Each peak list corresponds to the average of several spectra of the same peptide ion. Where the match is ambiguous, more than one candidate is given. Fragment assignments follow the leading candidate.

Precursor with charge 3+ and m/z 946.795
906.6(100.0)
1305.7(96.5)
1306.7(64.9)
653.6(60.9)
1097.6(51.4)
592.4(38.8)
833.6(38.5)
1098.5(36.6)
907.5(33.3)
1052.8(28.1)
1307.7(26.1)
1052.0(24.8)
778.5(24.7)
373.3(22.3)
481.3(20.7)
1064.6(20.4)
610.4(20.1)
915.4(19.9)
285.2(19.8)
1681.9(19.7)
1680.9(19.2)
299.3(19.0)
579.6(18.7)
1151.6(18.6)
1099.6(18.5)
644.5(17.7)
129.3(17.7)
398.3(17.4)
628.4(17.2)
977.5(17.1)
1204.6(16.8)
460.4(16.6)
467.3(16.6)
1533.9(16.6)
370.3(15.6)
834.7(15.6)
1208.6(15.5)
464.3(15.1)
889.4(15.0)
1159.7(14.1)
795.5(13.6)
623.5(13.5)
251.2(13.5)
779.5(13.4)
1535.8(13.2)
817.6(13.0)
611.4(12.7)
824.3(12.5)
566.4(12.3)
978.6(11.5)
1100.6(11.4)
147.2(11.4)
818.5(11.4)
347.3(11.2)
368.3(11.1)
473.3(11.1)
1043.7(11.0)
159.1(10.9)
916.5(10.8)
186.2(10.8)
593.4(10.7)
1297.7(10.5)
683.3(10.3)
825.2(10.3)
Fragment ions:
* 147.2 = y1 +K
* 373.3 = y3 +PE
* 460.4 = y4 +S
* 623.5 = y5 +Y
* 833.6 = y7 +PI
* 977.5 = y9 +GS
* 1064.6 = y10 +S
* 1151.6 = y11 +S
* 1208.6 = y12 +G
* 1305.7 = y13 +P
* 653.6 = y13++
* 1535.8 = y15 +TE
* 251.2 = b2 +HL
* 464.3 = b4 +NV
* 592.4 = b5 +Q
* 778.5 = b6 +W
* 906.6 = b7 +Q
* 1204.6 = b11
* 1533.9 = b14 +VTE
* 1052.0 = b21++
* 644.5 = y13-H2O++
* 347.3 = b3-H2O
* 889.4 = b7-NH3
* 159.1 = imm. W
* 593.4 = b5 isotope
* 779.5 = b6 isotope
* 834.7 = y7 isotope
* 907.5 = b7 isotope
* 978.6 = y9 isotope
* 1306.7 = y13 isotope
Candidates, best first:
1) HLNVQWQPSGGVTEPGSSGSPIYSPEK, probability 99%
Mods: none
Formula: C125H188N34O42
Intensity explained: 58%
Bonds covered: 18 of 26
Order not shown by the fragments: H1-L2, N3-V4, P8-G11, T13-E14, G19-S20, P25-E26

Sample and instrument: Sample from Zea mays. Ion dissociation was performed by HCD. Fragment masses are of low resolution, good to about 0.5 m/z.